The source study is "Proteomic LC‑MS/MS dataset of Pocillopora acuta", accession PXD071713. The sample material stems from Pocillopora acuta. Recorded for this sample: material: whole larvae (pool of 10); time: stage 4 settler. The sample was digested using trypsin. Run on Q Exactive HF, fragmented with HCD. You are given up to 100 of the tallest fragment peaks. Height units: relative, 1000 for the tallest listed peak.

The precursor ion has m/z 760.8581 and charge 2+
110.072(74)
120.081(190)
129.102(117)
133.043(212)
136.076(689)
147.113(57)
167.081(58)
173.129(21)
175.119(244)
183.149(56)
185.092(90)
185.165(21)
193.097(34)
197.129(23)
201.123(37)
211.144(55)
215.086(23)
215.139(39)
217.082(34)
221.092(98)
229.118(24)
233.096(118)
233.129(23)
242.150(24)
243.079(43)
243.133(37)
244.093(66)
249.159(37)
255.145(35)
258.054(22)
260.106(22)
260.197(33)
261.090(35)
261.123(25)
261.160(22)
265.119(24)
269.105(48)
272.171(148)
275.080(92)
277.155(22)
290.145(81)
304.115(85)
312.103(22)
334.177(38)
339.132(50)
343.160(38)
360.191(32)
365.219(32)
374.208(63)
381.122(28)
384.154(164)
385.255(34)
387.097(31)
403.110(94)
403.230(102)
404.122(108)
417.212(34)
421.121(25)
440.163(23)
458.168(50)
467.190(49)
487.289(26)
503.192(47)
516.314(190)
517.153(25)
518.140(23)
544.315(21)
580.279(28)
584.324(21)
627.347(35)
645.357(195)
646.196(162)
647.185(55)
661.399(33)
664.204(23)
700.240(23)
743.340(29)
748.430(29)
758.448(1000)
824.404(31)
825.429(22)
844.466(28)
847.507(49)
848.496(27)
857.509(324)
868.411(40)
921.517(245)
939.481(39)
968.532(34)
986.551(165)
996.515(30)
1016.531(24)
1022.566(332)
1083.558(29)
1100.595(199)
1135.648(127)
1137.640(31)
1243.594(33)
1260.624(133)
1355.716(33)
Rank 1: EMC(cam)NEVLELIDR
Chance of being right: 99%
Modified residues: carbamidomethylation on C3 | Calculated mass: 1519.7011 Da | Matched intensity: 37% | Bonds covered: 9 of 11 | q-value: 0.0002 | Measured neutral mass: 1519.702 Da | Stretches of unproven order: E1-M2, V6-L7
Assignments:
C(cam) immonium 133.043
y1 175.119
internal EV-CO 201.123
internal LE-CO 215.139
internal EV 229.118
a2 233.096
b2-H2O 243.079
internal LE 243.133
internal NE 244.093
b2 261.090
internal C(cam)N 275.080
y2 290.145
internal NEV 343.160
b3-H2O 403.110
y3 403.230
internal C(cam)NE 404.122
b3 421.121
internal C(cam)NEV 503.192
y4 516.314
b4-H2O 517.153
b4-NH3 518.140
y5-H2O 627.347
y5 645.357
b5-H2O 646.196
b5-NH3 647.185
b5 664.204
y7 857.509
y8-H2O 968.532
y8 986.551
y9-NH3 1083.558
y9 1100.595
y10-NH3 1243.594
y10 1260.624
Apparently also in the isolation window: YGYLTYPYLIPR, charge 2, m/z 759.90; its peaks: b2 221.092, y2 272.171, b3 384.154, y3 385.255, y5 661.399, y7 921.517, y8 1022.566, y9 1135.648